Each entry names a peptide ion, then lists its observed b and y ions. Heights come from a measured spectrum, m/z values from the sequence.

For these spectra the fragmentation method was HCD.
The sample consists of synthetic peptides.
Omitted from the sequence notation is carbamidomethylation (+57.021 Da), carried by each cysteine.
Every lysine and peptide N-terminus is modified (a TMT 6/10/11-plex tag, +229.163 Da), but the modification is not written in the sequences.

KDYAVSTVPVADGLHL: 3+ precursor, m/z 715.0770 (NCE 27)
132.102	2	y1
269.161	73	y2
294.218	2	b1++
351.731	33	b2++
382.245	4	y3
411.229	9	y8++
433.263	9	b3++
439.266	28	y4
460.764	1	y9++
468.781	16	b4++
518.316	23	b5++
554.293	8	y5
561.832	14	b6++
587.428	2	b1
612.355	45	b7++
625.330	8	y6
661.890	100	b8++
702.455	2	b2
710.416	5	b9++
724.399	2	y7
759.950	15	b10++
795.469	6	b11++
821.452	35	y8
852.982	25	b12++
881.493	39	b13++
920.520	3	y9
936.555	2	b4
938.035	32	b14++
1021.568	2	y10
1035.624	2	b5
1108.600	5	y11
1207.668	2	y12
1223.704	2	b7
1278.705	1	y13
1322.772	10	b8
1441.769	2	y14

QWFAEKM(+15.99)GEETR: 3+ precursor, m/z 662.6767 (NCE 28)
120.081	1	imm F
175.119	17	y1
276.167	100	y2
358.229	20	b1
405.209	11	y3
534.252	2	y4
544.308	8	b2
548.287	16	y7++
591.273	4	y5
612.808	1	y8++
624.861	16	b6++
648.327	15	y9++
691.377	4	b3
698.378	7	b7++
721.861	5	y10++
762.414	3	b4
791.410	11	b9++
814.901	11	y11++
855.932	47	b10++
891.456	5	b5
906.456	7	b11++

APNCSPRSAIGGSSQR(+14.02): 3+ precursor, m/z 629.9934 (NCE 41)
189.135	100	y1
301.207	100	b1
317.193	7	y2
491.257	6	y4
506.763	17	b7++
512.303	35	b3
548.279	18	y5
565.307	27	y11++
585.798	13	b9++
605.300	90	y6
608.823	12	y12++
642.340	12	b10++
670.851	12	b11++
672.334	29	b4
688.839	8	y13++
699.362	26	b12++
718.384	32	y7
742.878	16	b13++
745.860	7	y14++
759.366	36	b5
786.393	25	b14++
789.421	26	y8
794.386	70	y15++
850.423	19	b15++
876.453	46	y9